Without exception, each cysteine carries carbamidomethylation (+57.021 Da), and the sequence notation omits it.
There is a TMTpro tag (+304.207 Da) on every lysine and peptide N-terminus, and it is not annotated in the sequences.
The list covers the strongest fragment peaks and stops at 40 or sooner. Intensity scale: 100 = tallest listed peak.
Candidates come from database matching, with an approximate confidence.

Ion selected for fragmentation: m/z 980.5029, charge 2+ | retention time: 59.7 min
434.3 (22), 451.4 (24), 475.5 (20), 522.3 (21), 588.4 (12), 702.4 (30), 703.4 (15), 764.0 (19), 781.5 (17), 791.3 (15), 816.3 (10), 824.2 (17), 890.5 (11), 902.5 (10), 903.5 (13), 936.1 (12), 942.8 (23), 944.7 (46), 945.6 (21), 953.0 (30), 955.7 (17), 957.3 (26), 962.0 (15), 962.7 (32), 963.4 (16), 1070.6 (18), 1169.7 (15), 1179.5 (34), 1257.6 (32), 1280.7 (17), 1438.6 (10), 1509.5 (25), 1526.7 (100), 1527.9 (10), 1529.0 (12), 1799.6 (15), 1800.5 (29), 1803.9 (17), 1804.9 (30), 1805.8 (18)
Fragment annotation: b1 at 434.3; y1 at 451.4; y2 at 522.3; y11²⁺ at 764.0; y4 at 781.5; b4 at 791.3; b5 at 890.5; y7 at 1070.6; y8 at 1169.7; b8 at 1179.5; y9-H2O at 1280.7; b10 at 1438.6; b11 at 1509.5; y11 at 1526.7; y11 M+1 at 1527.9
Suggested sequence: EPMT(fo)VSSDQMAK
Est. probability: 85%
Runners-up: none of these [15%]
Elemental formula: C70[13C]14H140N16[15N]4O28S2
Monoisotopic mass: 1958.9938 Da
Bond coverage: 6 of 11
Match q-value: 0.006
Protein match: Carbonic anhydrase 3 (Ca3, P16015)
Residues: 213-224
Precursor neutral mass: 1958.991 Da

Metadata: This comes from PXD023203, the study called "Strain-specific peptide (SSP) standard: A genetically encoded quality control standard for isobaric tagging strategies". Sample from Mus musculus. Experimental condition: material: liver; mixed channels: liver from 8 mouse strains (129S1/SvImJ, A/J, C57BL/6J, CAST/EiJ, NOD/ShiLtJ, NZO/HlLtJ, PWK/PhJ, WSB/EiJ). The protease here was trypsin. Tandem mass spectra were obtained on Orbitrap Eclipse by means of CID fragmentation. Fragment tolerance: 0.5 m/z.